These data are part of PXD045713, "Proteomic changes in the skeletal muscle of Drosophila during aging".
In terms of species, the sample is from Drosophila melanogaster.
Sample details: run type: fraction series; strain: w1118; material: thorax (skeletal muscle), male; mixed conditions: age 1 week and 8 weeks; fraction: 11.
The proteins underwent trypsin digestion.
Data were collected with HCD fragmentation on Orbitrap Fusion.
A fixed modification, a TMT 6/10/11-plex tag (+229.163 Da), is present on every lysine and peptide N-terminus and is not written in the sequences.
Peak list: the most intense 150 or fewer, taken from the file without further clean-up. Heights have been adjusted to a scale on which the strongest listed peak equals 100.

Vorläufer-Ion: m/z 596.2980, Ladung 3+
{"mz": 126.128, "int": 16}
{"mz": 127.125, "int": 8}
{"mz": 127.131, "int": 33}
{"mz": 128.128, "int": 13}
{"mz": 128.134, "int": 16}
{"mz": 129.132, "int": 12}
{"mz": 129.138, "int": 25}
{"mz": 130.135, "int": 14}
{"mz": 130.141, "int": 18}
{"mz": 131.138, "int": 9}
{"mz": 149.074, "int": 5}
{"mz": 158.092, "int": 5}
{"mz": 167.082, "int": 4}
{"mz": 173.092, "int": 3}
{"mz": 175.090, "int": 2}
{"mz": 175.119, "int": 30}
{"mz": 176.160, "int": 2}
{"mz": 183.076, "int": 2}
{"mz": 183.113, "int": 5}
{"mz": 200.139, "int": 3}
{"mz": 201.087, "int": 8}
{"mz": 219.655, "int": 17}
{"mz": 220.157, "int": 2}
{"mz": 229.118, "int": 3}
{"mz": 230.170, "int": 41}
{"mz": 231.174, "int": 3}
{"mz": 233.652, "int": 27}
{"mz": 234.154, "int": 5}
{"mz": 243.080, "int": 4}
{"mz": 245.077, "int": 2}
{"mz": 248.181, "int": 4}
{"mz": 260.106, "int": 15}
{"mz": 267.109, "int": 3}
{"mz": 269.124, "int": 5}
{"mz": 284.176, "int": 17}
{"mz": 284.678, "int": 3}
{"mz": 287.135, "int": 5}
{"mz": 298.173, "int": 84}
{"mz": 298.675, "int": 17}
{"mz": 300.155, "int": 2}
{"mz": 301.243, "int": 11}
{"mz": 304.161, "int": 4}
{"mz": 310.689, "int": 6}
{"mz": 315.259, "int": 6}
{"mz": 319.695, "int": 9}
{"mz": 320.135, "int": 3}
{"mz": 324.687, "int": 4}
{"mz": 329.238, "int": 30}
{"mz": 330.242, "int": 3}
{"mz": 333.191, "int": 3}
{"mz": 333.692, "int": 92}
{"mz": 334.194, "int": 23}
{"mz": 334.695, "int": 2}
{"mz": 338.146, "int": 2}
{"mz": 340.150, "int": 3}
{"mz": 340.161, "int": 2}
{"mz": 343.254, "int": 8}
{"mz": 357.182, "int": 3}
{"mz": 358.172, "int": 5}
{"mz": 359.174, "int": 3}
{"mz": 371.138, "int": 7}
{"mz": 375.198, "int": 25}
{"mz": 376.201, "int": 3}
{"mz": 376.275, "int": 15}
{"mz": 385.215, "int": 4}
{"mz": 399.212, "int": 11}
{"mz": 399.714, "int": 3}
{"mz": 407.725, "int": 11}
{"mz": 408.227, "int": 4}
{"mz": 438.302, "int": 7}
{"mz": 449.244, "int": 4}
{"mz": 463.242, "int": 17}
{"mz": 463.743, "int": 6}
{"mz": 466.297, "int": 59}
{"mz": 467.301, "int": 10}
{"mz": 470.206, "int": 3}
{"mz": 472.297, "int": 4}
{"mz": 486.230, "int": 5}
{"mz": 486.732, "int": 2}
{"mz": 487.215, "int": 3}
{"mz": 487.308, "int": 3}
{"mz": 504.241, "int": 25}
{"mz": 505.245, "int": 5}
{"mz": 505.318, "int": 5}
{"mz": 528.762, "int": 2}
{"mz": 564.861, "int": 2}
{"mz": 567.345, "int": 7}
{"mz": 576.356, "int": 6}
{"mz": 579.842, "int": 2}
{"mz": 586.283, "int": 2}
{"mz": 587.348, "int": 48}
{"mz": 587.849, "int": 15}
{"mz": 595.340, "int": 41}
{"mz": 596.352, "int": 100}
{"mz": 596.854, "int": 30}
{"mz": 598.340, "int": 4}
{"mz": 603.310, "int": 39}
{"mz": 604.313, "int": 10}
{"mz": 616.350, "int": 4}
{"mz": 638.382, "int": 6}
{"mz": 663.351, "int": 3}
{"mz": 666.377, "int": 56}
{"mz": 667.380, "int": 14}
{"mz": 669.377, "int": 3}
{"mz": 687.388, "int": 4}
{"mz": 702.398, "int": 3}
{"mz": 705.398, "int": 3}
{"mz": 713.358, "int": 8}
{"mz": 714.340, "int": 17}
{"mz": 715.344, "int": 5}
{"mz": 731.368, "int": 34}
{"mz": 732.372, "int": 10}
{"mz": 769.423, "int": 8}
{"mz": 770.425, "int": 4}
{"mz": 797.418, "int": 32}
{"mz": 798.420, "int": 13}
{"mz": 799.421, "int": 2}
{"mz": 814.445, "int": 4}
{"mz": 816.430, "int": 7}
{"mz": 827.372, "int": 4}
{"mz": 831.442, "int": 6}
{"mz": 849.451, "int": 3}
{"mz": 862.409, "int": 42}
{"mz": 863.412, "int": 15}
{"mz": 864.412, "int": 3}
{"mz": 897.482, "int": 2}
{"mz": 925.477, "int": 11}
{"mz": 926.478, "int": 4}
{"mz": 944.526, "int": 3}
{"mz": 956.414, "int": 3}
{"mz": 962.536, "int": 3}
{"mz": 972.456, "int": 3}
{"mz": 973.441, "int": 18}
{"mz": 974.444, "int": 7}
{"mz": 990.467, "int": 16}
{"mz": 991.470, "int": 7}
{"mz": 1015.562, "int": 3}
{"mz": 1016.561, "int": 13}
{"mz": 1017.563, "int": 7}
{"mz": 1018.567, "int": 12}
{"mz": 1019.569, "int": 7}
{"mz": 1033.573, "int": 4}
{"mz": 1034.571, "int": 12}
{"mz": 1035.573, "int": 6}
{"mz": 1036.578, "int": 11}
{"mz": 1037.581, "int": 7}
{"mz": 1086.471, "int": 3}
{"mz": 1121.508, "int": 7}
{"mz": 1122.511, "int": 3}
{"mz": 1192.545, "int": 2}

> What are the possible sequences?
- VHEAMQMQVEAER, 99%

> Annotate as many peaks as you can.
- 126.128: tag reporter
- 127.125: tag reporter
- 127.131: tag reporter
- 128.128: tag reporter
- 128.134: tag reporter
- 129.132: tag reporter
- 129.138: tag reporter
- 130.135: tag reporter
- 130.141: tag reporter
- 131.138: tag reporter
- 158.092: y1-NH3
- 173.092: internal EA-CO
- 175.119: y1
- 183.076: internal EA-H2O
- 201.087: internal EA
- 229.118: internal VE
- 230.170: cleaved tag
- 231.174: cleaved tag M+1
- 233.652: b2++
- 234.154: b2++ M+1
- 260.106: internal MQ
- 267.109: internal HE
- 287.135: y2-NH3
- 298.173: b3++
- 298.675: b3++ M+1
- 300.155: internal VEA
- 301.243: a1
- 304.161: y2
- 320.135: internal HEA-H2O
- 324.687: b4-H2O++
- 329.238: b1
- 330.242: b1 M+1
- 333.692: b4++
- 334.194: b4++ M+1
- 334.695: b4++ M+2
- 338.146: internal HEA
- 358.172: y3-NH3
- 359.174: internal MQV
- 375.198: y3
- 376.201: y3 M+1
- 399.212: b5++
- 399.714: b5++ M+1
- 438.302: a2
- 463.242: b6++
- 463.743: b6++ M+1
- 466.297: b2
- 467.301: b2 M+1
- 486.230: y4-H2O
- 487.215: y4-NH3
- 504.241: y4
- 505.245: y4 M+1
- 528.762: b7++
- 567.345: a3
- 586.283: y5-NH3
- 603.310: y5
- 604.313: y5 M+1
- 638.382: a4
- 666.377: b4
- 667.380: b4 M+1
- 713.358: y6-H2O
- 714.340: y6-NH3
- 715.344: y6-NH3 M+1
- 731.368: y6
- 732.372: y6 M+1
- 769.423: a5
- 770.425: a5 M+1
- 797.418: b5
- 798.420: b5 M+1
- 799.421: b5 M+2
- 862.409: y7
- 863.412: y7 M+1
- 864.412: y7 M+2
- 897.482: a6
- 925.477: b6
- 926.478: b6 M+1
- 972.456: y8-H2O
- 973.441: y8-NH3
- 974.444: y8-NH3 M+1
- 990.467: y8
- 991.470: y8 M+1
- 1121.508: y9
- 1122.511: y9 M+1
- 1192.545: y10

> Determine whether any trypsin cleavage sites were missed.
No.

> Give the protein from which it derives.
SD03319p (Stoml2, Q8T3K9), residues 194 to 206.

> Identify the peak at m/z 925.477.
You are looking at b6 at m/z 925.477, which corresponds to the first 6 residues (VHEAMQ), charge 1+.